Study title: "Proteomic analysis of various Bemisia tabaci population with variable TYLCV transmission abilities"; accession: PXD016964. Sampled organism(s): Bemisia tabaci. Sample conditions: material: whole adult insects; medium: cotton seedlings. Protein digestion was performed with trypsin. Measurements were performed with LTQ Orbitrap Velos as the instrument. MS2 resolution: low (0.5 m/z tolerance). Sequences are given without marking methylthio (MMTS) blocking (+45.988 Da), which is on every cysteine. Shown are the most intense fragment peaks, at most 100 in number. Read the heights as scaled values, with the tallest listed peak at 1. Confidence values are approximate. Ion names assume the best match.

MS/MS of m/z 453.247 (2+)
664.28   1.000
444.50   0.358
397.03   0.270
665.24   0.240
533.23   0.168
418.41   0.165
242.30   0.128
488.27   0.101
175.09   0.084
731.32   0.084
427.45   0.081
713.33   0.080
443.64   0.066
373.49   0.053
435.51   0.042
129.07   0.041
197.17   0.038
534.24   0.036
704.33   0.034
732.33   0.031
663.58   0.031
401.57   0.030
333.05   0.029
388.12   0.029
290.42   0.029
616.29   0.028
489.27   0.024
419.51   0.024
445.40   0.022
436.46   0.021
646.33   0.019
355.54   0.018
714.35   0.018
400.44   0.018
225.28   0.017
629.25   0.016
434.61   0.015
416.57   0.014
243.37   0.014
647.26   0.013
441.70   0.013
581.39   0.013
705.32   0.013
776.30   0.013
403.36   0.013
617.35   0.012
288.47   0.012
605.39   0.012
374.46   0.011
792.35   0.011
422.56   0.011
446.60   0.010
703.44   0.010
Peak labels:
175.09: y1
242.30: b2
397.03: y6++
418.41: y3
419.51: y3 M+1
444.50: precursor-H2O++
488.27: b4
489.27: b4 M+1
533.23: y4
534.24: y4 M+1
616.29: b5
617.35: b5 M+1
664.28: y5
665.24: y5 M+1
713.33: b6-H2O
731.32: b6
732.33: b6 M+1
Proposed peptides:
  LKMDKDR: 0.99
Mods: none; Calculated mass: 904.4800 Da; Share of listed intensity explained: 77%; Bonds covered: 6 of 6; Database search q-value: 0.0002; Measured neutral mass: 904.479 Da